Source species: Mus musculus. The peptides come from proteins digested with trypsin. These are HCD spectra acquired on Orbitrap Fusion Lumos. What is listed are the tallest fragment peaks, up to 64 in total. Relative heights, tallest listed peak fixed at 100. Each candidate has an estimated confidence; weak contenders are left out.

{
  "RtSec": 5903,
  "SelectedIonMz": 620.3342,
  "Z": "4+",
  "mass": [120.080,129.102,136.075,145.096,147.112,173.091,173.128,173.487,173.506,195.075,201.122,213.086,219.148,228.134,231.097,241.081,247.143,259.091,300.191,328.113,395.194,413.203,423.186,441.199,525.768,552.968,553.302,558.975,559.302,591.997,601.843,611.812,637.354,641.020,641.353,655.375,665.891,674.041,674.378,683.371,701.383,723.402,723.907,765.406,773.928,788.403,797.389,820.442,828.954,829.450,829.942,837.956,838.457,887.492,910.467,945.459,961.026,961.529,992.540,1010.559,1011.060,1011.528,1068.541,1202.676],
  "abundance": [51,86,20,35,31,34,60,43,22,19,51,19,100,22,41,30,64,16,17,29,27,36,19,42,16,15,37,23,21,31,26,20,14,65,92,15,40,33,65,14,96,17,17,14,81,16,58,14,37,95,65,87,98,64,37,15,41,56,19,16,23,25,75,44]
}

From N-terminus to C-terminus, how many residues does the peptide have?
A total of 21 residues.

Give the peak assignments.
147.112 y1 +K | 701.383 y6 | 992.540 y8 +YK | 1202.676 y10 +PI | 601.843 y10++ | 665.891 y11++ +K | 723.402 y12++ +D | 773.928 y13++ +T | 837.956 y14++ +Q | 558.975 y14+++ | 887.492 y15++ +V | 591.997 y15+++ | 961.026 y16++ +F | 641.020 y16+++ | 1010.559 y17++ +V | 674.041 y17+++ | 259.091 b2 +EE | 129.102 y1-H2O | 683.371 y6-H2O | 828.954 y14-H2O++ | 829.450 y14-NH3++ | 241.081 b2-H2O | 328.113 b3-H2O | 441.199 b4-H2O | 231.097 a2 | 173.128 internal SL-CO | 201.122 internal SL | 219.148 internal VF-CO | 228.134 internal VQ | 247.143 internal VF | 300.191 internal SLV | 120.080 immonium F | 136.075 immonium Y | 641.353 y16+++ iso1 | 674.378 y17+++ iso1 | 723.907 y12++ iso1 | 838.457 y14++ iso1 | 961.529 y16++ iso1 | 1011.060 y17++ iso1

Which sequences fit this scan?
EESLVFVQTDKPIYKPEQTVK
How sure: 99%

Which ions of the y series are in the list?
y1, y6, y8, y10, y11, y12, y13, y14, y15, y16 and y17.

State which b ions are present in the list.
b2.